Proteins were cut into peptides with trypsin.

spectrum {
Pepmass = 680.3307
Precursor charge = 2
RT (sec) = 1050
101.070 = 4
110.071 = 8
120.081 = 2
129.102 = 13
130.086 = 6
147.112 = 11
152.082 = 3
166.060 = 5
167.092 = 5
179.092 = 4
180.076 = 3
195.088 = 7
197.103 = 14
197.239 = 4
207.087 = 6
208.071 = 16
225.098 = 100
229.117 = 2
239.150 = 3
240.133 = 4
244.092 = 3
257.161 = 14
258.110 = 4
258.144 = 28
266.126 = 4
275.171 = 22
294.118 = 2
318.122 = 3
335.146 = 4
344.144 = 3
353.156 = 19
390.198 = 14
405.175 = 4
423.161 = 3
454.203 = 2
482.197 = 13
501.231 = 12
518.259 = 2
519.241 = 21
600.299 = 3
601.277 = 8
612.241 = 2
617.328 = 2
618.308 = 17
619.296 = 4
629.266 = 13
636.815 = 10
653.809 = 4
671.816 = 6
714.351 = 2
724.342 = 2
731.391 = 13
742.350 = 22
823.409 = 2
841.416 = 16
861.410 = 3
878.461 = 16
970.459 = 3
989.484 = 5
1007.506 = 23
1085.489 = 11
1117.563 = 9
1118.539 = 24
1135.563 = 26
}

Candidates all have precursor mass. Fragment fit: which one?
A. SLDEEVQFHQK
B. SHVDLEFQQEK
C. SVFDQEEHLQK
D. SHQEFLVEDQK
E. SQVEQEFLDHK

Selected: D, SHQEFLVEDQK.

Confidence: high, 99%
Assigned peaks: 225.10 [b2]; 258.14 [y2-NH3]; 1135.56 [y9]; 1118.54 [y9-NH3]; 1007.51 [y8]; 275.17 [y2]; 742.35 [b6]; 519.24 [y4]; 353.16 [b3]; 618.31 [y5]; 841.42 [b7]; 878.46 [y7]; 257.16 [y2-H2O]; 390.20 [y3]; 197.10 [a2]; 129.10 [y1-H2O]; 629.27 [b5]; 482.20 [b4]; 731.39 [y6]; 501.23 [y4-H2O]; 1085.49 [b9]; 147.11 [y1]; 636.82 [y10^2+]; 110.07 [immonium H]; 601.28 [y5-NH3]; 130.09 [y1-NH3]; 671.82 [parent-NH3^2+]; 207.09 [b2-H2O]; 989.48 [y8-H2O]; 335.15 [b3-H2O]; 405.18 [int. QEF]; 258.11 [int. QE]; 101.07 [immonium Q]; 266.13 [int. HQ]; 970.46 [b8]; 600.30 [y5-H2O]; 344.14 [int. VED]; 244.09 [int. DQ]; 518.26 [int. QEFL]; 714.35 [a6]; 454.20 [a4]; 724.34 [b6-H2O]; 229.12 [int. VE]; 120.08 [immonium F]; 612.24 [b5-NH3]; 823.41 [b7-H2O]